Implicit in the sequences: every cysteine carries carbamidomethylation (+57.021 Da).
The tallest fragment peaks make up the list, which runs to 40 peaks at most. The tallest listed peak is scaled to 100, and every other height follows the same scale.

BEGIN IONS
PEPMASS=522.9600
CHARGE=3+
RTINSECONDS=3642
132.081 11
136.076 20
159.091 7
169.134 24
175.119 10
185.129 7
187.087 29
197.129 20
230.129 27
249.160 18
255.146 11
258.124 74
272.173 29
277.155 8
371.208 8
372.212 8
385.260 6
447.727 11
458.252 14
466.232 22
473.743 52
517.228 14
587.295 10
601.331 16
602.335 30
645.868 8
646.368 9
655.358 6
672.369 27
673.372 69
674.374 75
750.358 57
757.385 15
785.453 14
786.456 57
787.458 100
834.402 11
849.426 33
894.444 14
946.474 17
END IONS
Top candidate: IYLALVHGEVAEPR [0.90]
Mods: none; Formula: C72H115N19O20; Error: +1.0 ppm; Share of listed intensity explained: 15%; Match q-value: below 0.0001; Observed mass: 1565.858 Da
Matched peaks: 136.076 is imm. Y | 175.119 is y1 | 249.160 is a2 | 255.146 is y2-NH3 | 272.173 is y2 | 277.155 is b2 | 447.727 is y8++ | 645.868 is y12++ | 646.368 is y12++ isotope | 757.385 is y7 | 894.444 is y8
Likely co-fragmented peptide: VPVYEPWR (2+), giving 197.129 is b2 | 458.252 is y3 | 587.295 is y4 | 750.358 is y5 | 849.426 is y6 | 946.474 is y7

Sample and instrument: Taxon: Moorella thermoacetica ATCC 39073. Peptides were produced with trypsin as the protease. Measured on Orbitrap Fusion Lumos (HCD).